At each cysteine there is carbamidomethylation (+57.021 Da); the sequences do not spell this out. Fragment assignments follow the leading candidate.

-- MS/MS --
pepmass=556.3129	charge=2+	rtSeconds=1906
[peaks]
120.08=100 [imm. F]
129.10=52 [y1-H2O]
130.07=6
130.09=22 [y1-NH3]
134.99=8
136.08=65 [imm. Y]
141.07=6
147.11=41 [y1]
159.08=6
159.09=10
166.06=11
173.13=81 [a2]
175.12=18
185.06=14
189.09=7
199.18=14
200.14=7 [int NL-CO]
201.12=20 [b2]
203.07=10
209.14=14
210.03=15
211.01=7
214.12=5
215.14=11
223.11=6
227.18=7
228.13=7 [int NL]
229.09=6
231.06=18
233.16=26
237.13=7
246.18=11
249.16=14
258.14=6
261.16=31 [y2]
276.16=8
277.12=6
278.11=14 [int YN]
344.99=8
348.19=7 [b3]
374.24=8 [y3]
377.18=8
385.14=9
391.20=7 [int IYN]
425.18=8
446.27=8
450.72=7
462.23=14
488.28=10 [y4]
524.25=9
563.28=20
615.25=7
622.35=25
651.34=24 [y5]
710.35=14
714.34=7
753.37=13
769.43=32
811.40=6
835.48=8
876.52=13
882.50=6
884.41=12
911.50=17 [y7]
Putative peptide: SIFIYNLNK
Reliability: near certain
Modified residues: none | Formula: C53H82N12O14 | Precursor mass error: +3.5 ppm | Backbone bonds with an ion: 7 of 8 | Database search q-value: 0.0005 | Measured neutral mass: 1110.611 Da

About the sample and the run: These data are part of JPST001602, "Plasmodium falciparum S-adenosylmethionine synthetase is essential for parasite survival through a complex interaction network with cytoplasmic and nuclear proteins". Sample details: organism: Plasmodium falciparum; strain: NF54; extract: streptavidin pull-down of biotinylated proteins; method: nanoLC-MS/MS Orbitrap Exploris 480 DDA positive mode. Protease: trypsin. Fragmented using HCD.